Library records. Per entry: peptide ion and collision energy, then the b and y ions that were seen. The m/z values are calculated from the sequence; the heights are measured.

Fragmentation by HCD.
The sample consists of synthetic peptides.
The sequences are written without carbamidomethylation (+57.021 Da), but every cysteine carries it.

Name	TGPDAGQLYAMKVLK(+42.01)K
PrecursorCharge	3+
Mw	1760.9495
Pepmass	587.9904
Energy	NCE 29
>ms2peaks
    {147.113, 139} <y1>
    {159.076, 302} <b2>
    {317.218, 209} <y2>
    {329.237, 46} <y5^2+>
    {371.156, 70} <b4>
    {394.757, 46} <y6^2+>
    {430.302, 139} <y3>
    {442.193, 70} <b5>
    {511.807, 139} <y8^2+>
    {529.371, 232} <y4>
    {568.349, 163} <y9^2+>
    {632.378, 70} <y10^2+>
    {657.466, 163} <y5>
    {660.889, 860} <y11^2+>
    {696.408, 837} <y12^2+>
    {740.357, 46} <b8>
    {753.921, 999} <y13^2+>
    {788.506, 209} <y6>
    {802.447, 488} <y14^2+>
    {830.958, 186} <y15^2+>
    {859.543, 325} <y7>
    {1022.607, 279} <y8>
    {1135.691, 116} <y9>
$$$$

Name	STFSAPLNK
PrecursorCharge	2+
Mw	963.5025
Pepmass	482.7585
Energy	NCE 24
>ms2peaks
    {147.113, 30} <y1>
    {189.087, 460} <b2>
    {261.156, 50} <y2>
    {336.155, 30} <b3>
    {388.719, 460} <y7^2+>
    {423.187, 40} <b4>
    {439.243, 40} <y8^2+>
    {471.293, 390} <y4>
    {494.225, 20} <b5>
    {542.330, 290} <y5>
    {629.362, 739} <y6>
    {776.430, 999} <y7>
$$$$

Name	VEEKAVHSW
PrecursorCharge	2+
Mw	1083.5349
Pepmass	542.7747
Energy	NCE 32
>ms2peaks
    {205.097, 440} <y1>
    {229.118, 999} <b2>
    {292.129, 969} <y2>
    {358.161, 130} <b3>
    {364.198, 80} <y6^2+>
    {397.214, 310} <b7^2+>
    {428.719, 210} <y7^2+>
    {429.188, 609} <y3>
    {440.730, 340} <b8^2+>
    {486.256, 50} <b4>
    {493.241, 270} <y8^2+>
    {528.257, 160} <y4>
    {557.293, 220} <b5>
    {599.294, 380} <y5>
    {656.361, 200} <b6>
    {727.389, 360} <y6>
    {793.420, 430} <b7>
    {856.431, 609} <y7>
    {880.452, 90} <b8>
    {985.474, 240} <y8>
$$$$

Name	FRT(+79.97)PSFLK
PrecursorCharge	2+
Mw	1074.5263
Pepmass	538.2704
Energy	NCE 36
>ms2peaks
    {147.113, 999} <y1>
    {260.197, 390} <y2>
    {304.177, 200} <b2>
    {335.141, 30} <b5^2+>
    {407.265, 90} <y3>
    {485.191, 490} <b3>
    {494.297, 30} <y4>
    {591.350, 310} <y5>
    {669.276, 100} <b5>
    {816.344, 190} <b6>
    {929.428, 100} <b7>
$$$$

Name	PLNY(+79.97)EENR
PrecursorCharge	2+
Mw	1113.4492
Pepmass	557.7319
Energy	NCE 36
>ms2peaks
    {175.119, 160} <y1>
    {211.144, 210} <b2>
    {289.162, 230} <y2>
    {325.187, 90} <b3>
    {418.204, 120} <y3>
    {452.663, 30} <y6^2+>
    {509.206, 30} <y7^2+>
    {547.247, 140} <y4>
    {568.217, 30} <b4>
    {697.259, 20} <b5>
    {790.277, 250} <y5>
    {904.320, 999} <y6>
    {1017.404, 559} <y7>
$$$$